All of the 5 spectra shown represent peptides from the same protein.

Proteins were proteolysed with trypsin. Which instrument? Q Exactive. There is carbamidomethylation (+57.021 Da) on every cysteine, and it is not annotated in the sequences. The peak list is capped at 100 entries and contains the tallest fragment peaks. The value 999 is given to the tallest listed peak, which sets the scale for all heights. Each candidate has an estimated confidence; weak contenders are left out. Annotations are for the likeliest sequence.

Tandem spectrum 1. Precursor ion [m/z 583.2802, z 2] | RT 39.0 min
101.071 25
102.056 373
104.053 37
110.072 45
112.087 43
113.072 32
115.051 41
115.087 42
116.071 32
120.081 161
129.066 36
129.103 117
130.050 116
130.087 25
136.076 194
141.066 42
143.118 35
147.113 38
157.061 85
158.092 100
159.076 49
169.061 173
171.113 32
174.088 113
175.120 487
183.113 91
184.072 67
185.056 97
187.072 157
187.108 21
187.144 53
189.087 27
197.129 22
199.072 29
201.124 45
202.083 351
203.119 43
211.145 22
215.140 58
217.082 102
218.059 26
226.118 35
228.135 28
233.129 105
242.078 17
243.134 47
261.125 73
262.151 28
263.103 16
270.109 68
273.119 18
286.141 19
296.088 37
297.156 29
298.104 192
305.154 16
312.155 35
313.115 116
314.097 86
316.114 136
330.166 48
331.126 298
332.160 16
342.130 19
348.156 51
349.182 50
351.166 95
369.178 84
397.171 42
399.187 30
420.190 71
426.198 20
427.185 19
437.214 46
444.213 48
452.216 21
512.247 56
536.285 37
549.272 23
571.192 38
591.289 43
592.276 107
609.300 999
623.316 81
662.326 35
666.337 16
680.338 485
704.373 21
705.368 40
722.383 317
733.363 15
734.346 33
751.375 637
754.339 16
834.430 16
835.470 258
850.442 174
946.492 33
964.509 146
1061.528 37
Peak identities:
  175.120 y1 +R
  437.214 y3 +FD
  536.285 y4 +V
  623.316 y5 +S
  680.338 y6 +G
  751.375 y7 +A
  850.442 y8 +V
  187.072 b2 +EG
  316.114 b3 +E
  158.092 y1-NH3
  273.119 y2-NH3
  420.190 y3-NH3
  662.326 y6-H2O
  332.160 y6-NH3++
  733.363 y7-H2O
  734.346 y7-NH3
  169.061 b2-H2O
  298.104 b3-H2O
  397.171 b4-H2O
  102.056 a1
  159.076 a2
  228.135 internal-VAG
  286.141 internal-GEV
  112.087 immonium R-NH3
  120.081 immonium F
Plausible peptides:
  EGEVAGSVFDR, confident, 99%
Likely co-fragmented peptide: NSELLPYSSR, charge 2, m/z 583.30; its peaks: b2 202.083, y2 262.151, b3 331.126, y3 349.182, b4 444.213, y4 512.247, y5 609.300, y6 722.383, y7 835.470, y8 964.509

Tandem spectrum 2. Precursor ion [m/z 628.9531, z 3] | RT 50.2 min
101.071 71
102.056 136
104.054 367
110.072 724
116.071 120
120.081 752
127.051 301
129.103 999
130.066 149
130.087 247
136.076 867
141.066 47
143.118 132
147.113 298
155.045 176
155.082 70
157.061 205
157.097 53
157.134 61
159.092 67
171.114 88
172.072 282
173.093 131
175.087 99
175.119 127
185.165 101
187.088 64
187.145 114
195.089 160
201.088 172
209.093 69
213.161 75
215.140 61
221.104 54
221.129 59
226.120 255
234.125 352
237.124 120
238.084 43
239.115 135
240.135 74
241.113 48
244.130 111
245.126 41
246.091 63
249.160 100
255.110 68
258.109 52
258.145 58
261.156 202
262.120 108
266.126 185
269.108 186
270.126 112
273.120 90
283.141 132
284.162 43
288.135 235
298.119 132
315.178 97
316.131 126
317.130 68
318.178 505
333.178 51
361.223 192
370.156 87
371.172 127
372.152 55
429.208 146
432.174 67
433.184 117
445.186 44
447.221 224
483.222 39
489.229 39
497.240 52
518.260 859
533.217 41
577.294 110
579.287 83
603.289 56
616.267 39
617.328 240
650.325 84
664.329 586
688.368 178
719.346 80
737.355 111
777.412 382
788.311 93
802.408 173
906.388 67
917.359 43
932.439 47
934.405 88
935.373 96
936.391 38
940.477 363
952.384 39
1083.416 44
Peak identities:
  147.113 y1 +K
  261.156 y2 +N
  318.178 y3 +G
  447.221 y4 +E
  518.260 y5 +A
  617.328 y6 +V
  688.368 y7 +A
  802.408 y8 +N
  172.072 b2 +GN
  273.120 b3 +T
  129.103 y1-H2O
  130.087 y1-NH3
  244.130 y2-NH3
  429.208 y4-H2O
  155.045 b2-NH3
  255.110 b3-H2O
  788.311 b7-NH3
  935.373 b8-NH3
  533.217 b9-H2O++
  245.126 a3
  143.118 internal-AV-CO
  171.114 internal-AV
  173.093 internal-AE-CO
  201.088 internal-AE
  221.104 internal-HT-H2O
  239.115 internal-HT
  241.113 internal-MH-CO
  246.091 internal-MN
  258.109 internal-AEG
  269.108 internal-MH
  317.130 internal-MNA
  370.156 internal-MHT
  372.152 internal-AEGN
  432.174 internal-YMH
  102.056 immonium E
  104.054 immonium M
  110.072 immonium H
  120.081 immonium F
  136.076 immonium Y
Plausible peptides:
  GNTYMHTFMNAVAEGNK, confident, 99%
Likely co-fragmented peptide: EWYISTDVSR, charge 2, m/z 628.30; its peaks: y1 175.119, b2 316.131, y3 361.223, y5 577.294, y6 664.329, y7 777.412, y8 940.477

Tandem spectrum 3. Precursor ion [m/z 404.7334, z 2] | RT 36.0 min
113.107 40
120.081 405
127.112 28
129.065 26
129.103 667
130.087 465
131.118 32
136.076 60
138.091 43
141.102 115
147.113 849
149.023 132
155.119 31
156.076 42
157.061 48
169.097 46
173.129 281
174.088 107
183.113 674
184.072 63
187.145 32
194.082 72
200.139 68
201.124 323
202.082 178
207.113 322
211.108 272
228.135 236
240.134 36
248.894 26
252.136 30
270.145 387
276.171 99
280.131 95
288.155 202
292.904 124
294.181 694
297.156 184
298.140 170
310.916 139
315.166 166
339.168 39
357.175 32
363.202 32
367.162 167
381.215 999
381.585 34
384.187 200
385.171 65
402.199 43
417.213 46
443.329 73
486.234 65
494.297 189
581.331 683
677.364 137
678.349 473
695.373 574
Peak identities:
  147.113 y1 +K
  294.181 y2 +F
  381.215 y3 +S
  494.297 y4 +L
  581.331 y5 +S
  695.373 y6 +N
  228.135 b2 +LN
  315.166 b3 +S
  129.103 y1-H2O
  130.087 y1-NH3
  276.171 y2-H2O
  363.202 y3-H2O
  677.364 y6-H2O
  678.349 y6-NH3
  211.108 b2-NH3
  297.156 b3-H2O
  298.140 b3-NH3
  200.139 a2
  173.129 internal-SL-CO
  174.088 internal-NS-CO
  183.113 internal-SL-H2O
  184.072 internal-NS-H2O
  201.124 internal-SL
  202.082 internal-NS
  270.145 internal-SLS-H2O
  288.155 internal-SLS
  402.199 internal-NSLS
  120.081 immonium F
Plausible peptides:
  LNSLSFK, confident, 99%

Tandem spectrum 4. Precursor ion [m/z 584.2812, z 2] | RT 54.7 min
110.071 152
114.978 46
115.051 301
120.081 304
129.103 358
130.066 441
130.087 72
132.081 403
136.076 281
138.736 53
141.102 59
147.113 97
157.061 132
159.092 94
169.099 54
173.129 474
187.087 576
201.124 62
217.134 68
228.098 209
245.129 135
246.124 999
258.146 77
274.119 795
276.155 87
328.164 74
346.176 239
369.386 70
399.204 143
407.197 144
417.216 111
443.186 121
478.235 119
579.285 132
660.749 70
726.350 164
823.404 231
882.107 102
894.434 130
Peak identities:
  147.113 y1 +K
  276.155 y2 +E
  407.197 y3 +M
  478.235 y4 +A
  579.285 y5 +T
  726.350 y6 +F
  823.404 y7 +P
  894.434 y8 +A
  274.119 b2 +SW
  129.103 y1-H2O
  130.087 y1-NH3
  258.146 y2-H2O
  246.124 a2
  141.102 internal-AP-CO
  169.099 internal-AP
  217.134 internal-PF-CO
  245.129 internal-PF
  328.164 internal-PFT-H2O
  346.176 internal-PFT
  417.216 internal-APFT
  120.081 immonium F
  159.092 immonium W
Plausible peptides:
  SWAPFTAMEK, confident, 99%

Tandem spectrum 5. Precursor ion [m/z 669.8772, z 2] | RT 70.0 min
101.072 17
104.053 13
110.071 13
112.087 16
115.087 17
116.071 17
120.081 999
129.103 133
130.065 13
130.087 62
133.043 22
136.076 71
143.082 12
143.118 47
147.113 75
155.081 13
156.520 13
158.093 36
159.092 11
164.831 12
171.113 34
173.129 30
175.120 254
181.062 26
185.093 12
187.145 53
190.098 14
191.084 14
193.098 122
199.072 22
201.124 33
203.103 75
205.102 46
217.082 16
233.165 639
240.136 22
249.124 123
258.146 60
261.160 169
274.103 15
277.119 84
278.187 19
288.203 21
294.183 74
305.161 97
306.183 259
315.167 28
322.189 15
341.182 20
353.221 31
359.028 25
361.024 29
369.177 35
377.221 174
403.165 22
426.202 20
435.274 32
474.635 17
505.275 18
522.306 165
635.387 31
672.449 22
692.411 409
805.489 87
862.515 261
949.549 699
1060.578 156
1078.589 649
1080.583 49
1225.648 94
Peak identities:
  175.120 y1 +R
  322.189 y2 +F
  435.274 y3 +L
  522.306 y4 +S
  635.387 y5 +I
  692.411 y6 +G
  805.489 y7 +L
  862.515 y8 +G
  949.549 y9 +S
  1078.589 y10 +E
  1225.648 y11 +F
  261.160 b2 +IF
  158.093 y1-NH3
  305.161 y2-NH3
  505.275 y4-NH3
  1060.578 y10-H2O
  233.165 a2
  143.118 internal-GL-CO
  171.113 internal-GL
  173.129 internal-IS-CO
  199.072 internal-ES-H2O
  201.124 internal-IS
  217.082 internal-ES
  240.136 internal-SGL-H2O
  249.124 internal-FE-CO
  258.146 internal-SGL
  274.103 internal-ESG
  277.119 internal-FE
  315.167 internal-SGLG
  112.087 immonium R-NH3
  120.081 immonium F
Plausible peptides:
  IFESGLGISLFR, confident, 99%

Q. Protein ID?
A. Carbamoyltransferase YgeW (HMPREF9195_00459, A0AA87TH88, Treponema medium).

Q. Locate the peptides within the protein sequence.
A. LNSLSFK (12-18), IFESGLGISLFR (58-69), GNTYMHTFMNAVAEGNK (131-147), SWAPFTAMEK (272-281), EGEVAGSVFDR (343-353).

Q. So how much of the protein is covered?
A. Together they cover 57 out of 399 residues (14%).